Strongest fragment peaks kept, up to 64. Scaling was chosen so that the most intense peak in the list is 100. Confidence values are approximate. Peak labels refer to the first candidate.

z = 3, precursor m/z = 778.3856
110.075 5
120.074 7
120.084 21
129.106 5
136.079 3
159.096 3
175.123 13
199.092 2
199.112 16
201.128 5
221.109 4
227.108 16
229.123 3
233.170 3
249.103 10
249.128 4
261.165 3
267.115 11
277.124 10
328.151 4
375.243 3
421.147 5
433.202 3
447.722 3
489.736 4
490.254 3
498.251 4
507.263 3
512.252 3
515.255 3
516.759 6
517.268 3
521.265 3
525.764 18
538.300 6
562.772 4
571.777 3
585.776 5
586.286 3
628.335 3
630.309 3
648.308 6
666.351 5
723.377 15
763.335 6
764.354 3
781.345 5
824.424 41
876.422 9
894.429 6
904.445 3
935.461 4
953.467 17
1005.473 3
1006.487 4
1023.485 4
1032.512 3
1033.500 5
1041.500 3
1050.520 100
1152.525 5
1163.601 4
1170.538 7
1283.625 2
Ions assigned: y4 538.300, y5 666.351, y6 723.377, y7 824.424, y8 953.467, y9 1050.520, y9 2+ 525.764, y10 1163.601, b7 781.345, b8 894.429, b8 2+ 447.722, b9 1041.500, b10 1170.538, b10 2+ 585.776, b11 1283.625, y4-NH3 521.265, y8-H2O 935.461, y9-H2O 1032.512, y9-NH3 1033.500, y9-H2O 2+ 516.759, b4-H2O 421.147, b6-H2O 648.308, b7-H2O 763.335, b8-H2O 876.422, b9-H2O 1023.485, b9-H2O 2+ 512.252, b10-H2O 1152.525, int(PET) 328.151
Top hit: EHGDKVDIFEIPETGQYTVR
Est. probability: 0.99
Precursor error: +0.6 ppm
Bonds covered: 10 of 19
Neutral mass: 2332.135 Da
Residues whose order the peaks leave open: E1-D7, Y17-R20

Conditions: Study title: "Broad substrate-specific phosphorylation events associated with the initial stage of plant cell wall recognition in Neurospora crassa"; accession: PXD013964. The sample originates from Neurospora crassa. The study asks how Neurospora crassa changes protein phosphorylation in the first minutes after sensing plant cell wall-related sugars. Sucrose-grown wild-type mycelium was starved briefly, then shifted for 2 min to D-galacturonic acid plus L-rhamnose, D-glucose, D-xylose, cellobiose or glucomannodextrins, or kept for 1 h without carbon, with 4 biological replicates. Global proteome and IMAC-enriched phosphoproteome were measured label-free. The protease here was trypsin. For these measurements the instrument was Q Exactive.